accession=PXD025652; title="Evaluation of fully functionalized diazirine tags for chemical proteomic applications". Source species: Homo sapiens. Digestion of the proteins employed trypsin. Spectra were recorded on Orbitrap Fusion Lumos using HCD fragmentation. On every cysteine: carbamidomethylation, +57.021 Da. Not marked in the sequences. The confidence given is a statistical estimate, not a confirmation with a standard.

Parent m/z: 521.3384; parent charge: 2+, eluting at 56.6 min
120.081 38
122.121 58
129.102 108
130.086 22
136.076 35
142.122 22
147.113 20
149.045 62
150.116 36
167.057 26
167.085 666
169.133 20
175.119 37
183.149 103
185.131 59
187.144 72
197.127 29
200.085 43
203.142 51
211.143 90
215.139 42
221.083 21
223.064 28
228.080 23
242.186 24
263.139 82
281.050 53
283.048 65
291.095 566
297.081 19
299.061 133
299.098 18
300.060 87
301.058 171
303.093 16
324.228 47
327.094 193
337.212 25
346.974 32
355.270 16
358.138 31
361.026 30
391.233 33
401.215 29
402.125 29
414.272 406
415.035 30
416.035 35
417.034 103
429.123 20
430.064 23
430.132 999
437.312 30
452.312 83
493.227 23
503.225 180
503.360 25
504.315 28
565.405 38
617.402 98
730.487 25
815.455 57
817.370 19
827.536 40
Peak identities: 263.139: y2 +PF, 391.233: y3 +K, 504.315: y4 +L, 617.402: y5 +I, 730.487: y6 +L, 827.536: y7 +P, 414.272: y7²⁺, 215.139: b2 +LT, 197.127: b2-H2O, 187.144: a2, 120.081: immonium F
Sequences that fit:
1. LTPLILKPF (0.99)
Precursor mass error: -1.1 ppm
Protein: Delta(14)-sterol reductase LBR (LBR, Q14739)
Location: 117-125
Protein's organism: Homo sapiens
Precursor neutral mass: 1040.662 Da
Specificity: one end was not made by the enzyme